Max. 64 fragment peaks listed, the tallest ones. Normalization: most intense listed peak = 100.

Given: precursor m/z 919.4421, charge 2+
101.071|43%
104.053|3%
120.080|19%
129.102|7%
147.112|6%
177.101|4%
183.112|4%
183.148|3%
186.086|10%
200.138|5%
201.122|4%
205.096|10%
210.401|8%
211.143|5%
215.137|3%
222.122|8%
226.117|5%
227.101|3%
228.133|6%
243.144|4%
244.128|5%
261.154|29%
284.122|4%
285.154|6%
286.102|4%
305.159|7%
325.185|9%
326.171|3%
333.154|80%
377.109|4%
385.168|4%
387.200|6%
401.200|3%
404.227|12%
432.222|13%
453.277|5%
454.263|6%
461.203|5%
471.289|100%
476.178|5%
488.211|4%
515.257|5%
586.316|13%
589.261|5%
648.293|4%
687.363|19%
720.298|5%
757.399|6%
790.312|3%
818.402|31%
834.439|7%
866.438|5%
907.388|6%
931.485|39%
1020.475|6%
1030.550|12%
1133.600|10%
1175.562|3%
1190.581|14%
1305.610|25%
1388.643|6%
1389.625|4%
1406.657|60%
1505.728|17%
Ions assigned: [(147.112, "y(1)+"), (261.154, "y(2)+"), (471.289, "y(4)+"), (586.316, "y(5)+"), (687.363, "y(6)+"), (818.402, "y(7)+"), (931.485, "y(8)+"), (1030.550, "y(9)+"), (1190.581, "y(10)+"), (1305.610, "y(11)+"), (1406.657, "y(12)+"), (1505.728, "y(13)+"), (205.096, "b(2)+"), (333.154, "b(3)+"), (432.222, "b(4)+"), (648.293, "b(6)+"), (907.388, "b(8)+"), (1020.475, "b(9)+"), (129.102, "y(1)-H2O+"), (243.144, "y(2)-H2O+"), (244.128, "y(2)-NH3+"), (453.277, "y(4)-H2O+"), (454.263, "y(4)-NH3+"), (1388.643, "y(12)-H2O+"), (1389.625, "y(12)-NH3+"), (515.257, "b(5)-H2O+"), (790.312, "b(7)-H2O+"), (177.101, "a(2)+"), (305.159, "a(3)+"), (404.227, "a(4)+"), (183.112, "VT-H2O internal"), (183.148, "PI-CO internal"), (186.086, "GQ internal"), (200.138, "QV-CO internal"), (201.122, "VT internal"), (211.143, "PI internal"), (228.133, "QV internal"), (285.154, "GQV internal"), (325.185, "PIN internal"), (326.171, "DPI internal"), (377.109, "TDC[Carbamidomethyl] internal"), (461.203, "LMTD internal"), (476.178, "VTDC[Carbamidomethyl] internal"), (488.211, "DC[Carbamidomethyl]VL internal"), (101.071, "imm Q"), (104.053, "imm M"), (120.080, "imm F")]
Peptide: FGQVTDC[Carbamidomethyl]VLMTDPINK
ID confidence: confident
Elemental formula: C79H128N20O26S2
Theoretical neutral mass: 1836.8750 Da
Precursor mass error: -2.9 ppm
Explained intensity: 89%
Backbone bonds with an ion: 13 of 15
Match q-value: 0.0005
Protein match: Heterogeneous nuclear ribonucleoproteins A2/B1-like (LOC116286583, A0A6P8H0W0)
Protein positions: 36-51

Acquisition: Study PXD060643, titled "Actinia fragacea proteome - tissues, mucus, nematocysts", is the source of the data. Material from Actinia fragacea was analysed. Conditions of this sample: extract: SDT buffer protein extract, trypsin digest. Proteolysis was carried out with trypsin. Peptides were fragmented with HCD and the spectra were recorded on Q Exactive HF.